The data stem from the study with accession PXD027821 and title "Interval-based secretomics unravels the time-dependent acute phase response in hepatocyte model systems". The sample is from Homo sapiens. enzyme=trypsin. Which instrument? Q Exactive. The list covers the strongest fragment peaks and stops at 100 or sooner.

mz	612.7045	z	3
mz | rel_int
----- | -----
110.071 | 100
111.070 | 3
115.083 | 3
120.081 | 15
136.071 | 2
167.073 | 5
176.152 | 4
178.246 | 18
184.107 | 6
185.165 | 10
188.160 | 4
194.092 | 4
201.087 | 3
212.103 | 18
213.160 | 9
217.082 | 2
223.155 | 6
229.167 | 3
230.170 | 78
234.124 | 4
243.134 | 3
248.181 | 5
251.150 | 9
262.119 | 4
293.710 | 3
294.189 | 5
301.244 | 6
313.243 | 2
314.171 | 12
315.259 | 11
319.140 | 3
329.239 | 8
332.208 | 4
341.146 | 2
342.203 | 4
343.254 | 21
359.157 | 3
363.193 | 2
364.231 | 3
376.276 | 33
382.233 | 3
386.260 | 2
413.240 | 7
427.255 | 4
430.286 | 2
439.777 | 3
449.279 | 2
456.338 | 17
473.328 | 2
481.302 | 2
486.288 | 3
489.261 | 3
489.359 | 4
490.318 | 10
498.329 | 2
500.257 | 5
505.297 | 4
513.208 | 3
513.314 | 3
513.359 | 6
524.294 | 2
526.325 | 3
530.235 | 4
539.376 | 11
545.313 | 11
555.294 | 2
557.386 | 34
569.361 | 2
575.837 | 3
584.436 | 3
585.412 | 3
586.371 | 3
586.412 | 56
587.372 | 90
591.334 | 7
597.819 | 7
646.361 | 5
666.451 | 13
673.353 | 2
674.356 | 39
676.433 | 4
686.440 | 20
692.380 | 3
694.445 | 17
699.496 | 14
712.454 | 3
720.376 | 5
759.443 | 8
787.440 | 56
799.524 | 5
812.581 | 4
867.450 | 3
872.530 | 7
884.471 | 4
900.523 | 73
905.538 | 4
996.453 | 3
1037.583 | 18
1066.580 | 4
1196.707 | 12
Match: [+229.1629]-VTDEILHLVPNK[+229.1629] (near certain, 99%)
Formula: C78[13C]8H144N18[15N]2O23 | Precursor error: -0.3 ppm | Cleavages seen: 11 of 11 | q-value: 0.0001 | Protein match: Poly(A) polymerase gamma (PAPOLG, Q9BWT3) | Protein positions: 205-216 | Protein's organism: Homo sapiens | Observed mass: 1835.092 Da | Residues whose order the peaks leave open: none
Ion assignments: immonium H at 110.071; internal-PN-CO at 184.107; internal-LV-CO at 185.165; internal-PN at 212.103; internal-LV at 213.160; internal-TD at 217.082; internal-LH-CO at 223.155; cleaved tag at 230.170; internal-EI at 243.134; internal-LH at 251.150; y3^2+ at 294.189; a1 at 301.244; b1 at 329.239; internal-ILH at 364.231; y1 at 376.276; b2 at 430.286; y2 at 490.318; b3 at 545.313; y3-H2O at 569.361; b8^2+ at 575.837; y3 at 587.372; a4 at 646.361; b4 at 674.356; y4 at 686.440; a5 at 759.443; b5 at 787.440; y5 at 799.524; a6 at 872.530; b6 at 900.523; b7 at 1037.583